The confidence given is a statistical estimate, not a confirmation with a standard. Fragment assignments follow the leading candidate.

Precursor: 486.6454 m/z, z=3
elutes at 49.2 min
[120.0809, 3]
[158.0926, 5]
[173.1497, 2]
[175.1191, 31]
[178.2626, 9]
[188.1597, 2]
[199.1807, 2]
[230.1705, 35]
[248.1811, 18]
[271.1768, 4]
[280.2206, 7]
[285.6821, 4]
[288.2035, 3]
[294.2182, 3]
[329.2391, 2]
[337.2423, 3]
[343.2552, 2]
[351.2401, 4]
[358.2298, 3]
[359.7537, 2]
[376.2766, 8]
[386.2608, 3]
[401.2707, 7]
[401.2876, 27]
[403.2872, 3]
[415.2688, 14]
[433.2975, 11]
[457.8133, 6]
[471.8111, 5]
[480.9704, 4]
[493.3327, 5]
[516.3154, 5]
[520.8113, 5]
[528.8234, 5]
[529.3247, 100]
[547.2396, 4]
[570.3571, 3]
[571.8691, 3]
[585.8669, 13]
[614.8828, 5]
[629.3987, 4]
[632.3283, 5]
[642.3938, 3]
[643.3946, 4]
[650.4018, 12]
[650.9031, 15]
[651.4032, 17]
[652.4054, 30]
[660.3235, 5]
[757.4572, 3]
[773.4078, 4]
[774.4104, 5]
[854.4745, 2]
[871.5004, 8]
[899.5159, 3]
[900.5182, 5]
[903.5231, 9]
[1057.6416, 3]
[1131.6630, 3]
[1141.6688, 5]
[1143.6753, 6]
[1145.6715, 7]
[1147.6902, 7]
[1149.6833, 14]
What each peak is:
175.1191 y1
288.2035 y2
401.2876 y3
516.3154 y4
629.3987 y5
757.4572 y6
871.5004 y7
294.2182 b1 2+
351.2401 b2 2+
415.2688 b3 2+
471.8111 b4 2+
1057.6416 b5
529.3247 b5 2+
585.8669 b6 2+
158.0926 y1-NH3
271.1768 y2-NH3
854.4745 y7-NH3
520.8113 b5-NH3 2+
480.9704 prec-NH3 3+
230.1705 cleaved tag
Ranking:
1. [TMT6plex]-K[TMT6plex]NQLDLLR (confidence 0.99)
Elemental formula: C59[13C]8H118N16[15N]2O17; Calculated monoisotopic mass: 1456.9131 Da; Precursor error: +0.8 ppm; Matched intensity: 50%; Bond coverage: 7 of 7; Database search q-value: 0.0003

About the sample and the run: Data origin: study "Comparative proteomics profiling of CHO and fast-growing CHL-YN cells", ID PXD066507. The sample was prepared from Cricetulus griseus. The sample: tmt channels: CHO-K1-IgG cells, CHL-YN-IgG cells, lung tissue (triplicates); fraction: 24. The proteins were cleaved with trypsin. Fragmentation: HCD; instrument: Orbitrap Fusion Lumos.